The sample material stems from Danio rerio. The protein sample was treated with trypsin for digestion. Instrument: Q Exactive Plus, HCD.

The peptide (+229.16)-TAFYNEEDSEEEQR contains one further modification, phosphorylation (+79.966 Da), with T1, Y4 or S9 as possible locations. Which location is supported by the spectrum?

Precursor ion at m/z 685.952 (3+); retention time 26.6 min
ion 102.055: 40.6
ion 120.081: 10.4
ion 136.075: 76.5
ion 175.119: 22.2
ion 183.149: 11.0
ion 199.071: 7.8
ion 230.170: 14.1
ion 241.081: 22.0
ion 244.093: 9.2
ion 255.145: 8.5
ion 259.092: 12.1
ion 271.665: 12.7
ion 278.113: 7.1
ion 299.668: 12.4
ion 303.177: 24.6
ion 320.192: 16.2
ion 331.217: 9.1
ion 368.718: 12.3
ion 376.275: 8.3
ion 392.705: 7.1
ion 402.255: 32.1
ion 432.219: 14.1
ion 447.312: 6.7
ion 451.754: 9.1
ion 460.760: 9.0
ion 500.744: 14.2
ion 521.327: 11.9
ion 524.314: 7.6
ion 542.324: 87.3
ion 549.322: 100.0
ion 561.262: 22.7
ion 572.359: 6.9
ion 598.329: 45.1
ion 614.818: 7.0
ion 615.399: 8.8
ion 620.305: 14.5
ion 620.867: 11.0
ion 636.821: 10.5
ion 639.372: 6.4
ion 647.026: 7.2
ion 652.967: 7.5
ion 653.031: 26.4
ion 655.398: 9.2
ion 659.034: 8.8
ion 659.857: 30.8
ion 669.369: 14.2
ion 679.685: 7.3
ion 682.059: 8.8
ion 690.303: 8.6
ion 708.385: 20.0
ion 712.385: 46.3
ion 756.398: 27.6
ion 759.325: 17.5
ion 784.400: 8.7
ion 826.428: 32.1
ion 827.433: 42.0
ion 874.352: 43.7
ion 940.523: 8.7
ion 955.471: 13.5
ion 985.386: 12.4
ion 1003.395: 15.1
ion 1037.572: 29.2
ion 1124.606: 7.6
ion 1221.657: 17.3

ion(s): b4+ at 712.385, b5+ at 826.428 and b6+ at 955.471 | fits: S9 | does not fit: Y4. Take b3+ at 549.322, b4+ at 712.385 and b5+ at 826.428: this evidence fits S9 and not T1. The peptide is (+229.16)-TAFYNEEDS(+79.97)EEEQR, with the modification on S9.

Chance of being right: 0.99
Peak identities: E immonium (102.055), F immonium (120.081), Y immonium (136.075), y1+ (175.119), tag ion (230.170), int EE-H2O (241.081), int NE (244.093), int EE (259.092), int YN (278.113), y2+ (303.177), b1+ (331.217), b2+ (402.255), y3+ (432.219), a3+ (521.327), b3+ (549.322), y4+ (561.262), y5+ (690.303), b4+ (712.385), y6-H3PO4+ (759.325), b5+ (826.428), y7-H3PO4+ (874.352), b6+ (955.471), y8-H3PO4+ (1003.395)